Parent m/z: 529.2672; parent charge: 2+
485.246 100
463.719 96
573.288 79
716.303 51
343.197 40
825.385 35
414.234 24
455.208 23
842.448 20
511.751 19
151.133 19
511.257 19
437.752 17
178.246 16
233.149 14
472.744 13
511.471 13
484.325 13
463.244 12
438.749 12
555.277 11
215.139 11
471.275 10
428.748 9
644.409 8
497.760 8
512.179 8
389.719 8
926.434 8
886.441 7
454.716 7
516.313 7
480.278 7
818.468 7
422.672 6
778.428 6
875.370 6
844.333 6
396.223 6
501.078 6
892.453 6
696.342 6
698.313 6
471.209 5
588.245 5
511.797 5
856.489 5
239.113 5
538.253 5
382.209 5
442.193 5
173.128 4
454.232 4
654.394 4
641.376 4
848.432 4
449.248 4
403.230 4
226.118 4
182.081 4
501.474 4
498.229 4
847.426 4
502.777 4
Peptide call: NRDVPNETL
Reliability: 99%
PTMs: none
Formula: C43H72N14O17
Calculated mass: 1056.5200 Da
Precursor error: -0.1 ppm
Matched intensity: 45%
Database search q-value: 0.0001
Protein: Importin-7 (IPO7, O95373)
Protein's organism: Homo sapiens
Precursor neutral mass: 1056.520 Da
Residues whose order the peaks leave open: N1-V4, P5-N6
Ion assignments:
| m/z | ion |
|---|---|
| 233.15 | y2 |
| 573.29 | y5 |
| 485.25 | b4 |
| 696.34 | b6 |
| 825.39 | b7 |
| 926.43 | b8 |
| 463.72 | b8 2+ |
| 215.14 | y2-H2O |
| 555.28 | y5-H2O |
| 463.24 | y8-H2O 2+ |
| 454.72 | b8-H2O 2+ |
| 455.21 | b8-NH3 2+ |
| 442.19 | int. PNET |

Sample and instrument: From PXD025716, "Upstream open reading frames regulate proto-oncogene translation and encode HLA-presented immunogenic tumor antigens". Sample: Homo sapiens. Recorded for this sample: material: CD34-enriched hematopoietic progenitor cells from mobilized blood; clinical group: benign (no hematological malignancy); extract: HLA class I peptides (W6/32 immunoaffinity); method: nano-LC-MS/MS, Orbitrap Fusion Lumos, CID, positive. The peptides were analyzed without enzymatic digestion. The fragmentation method was CID.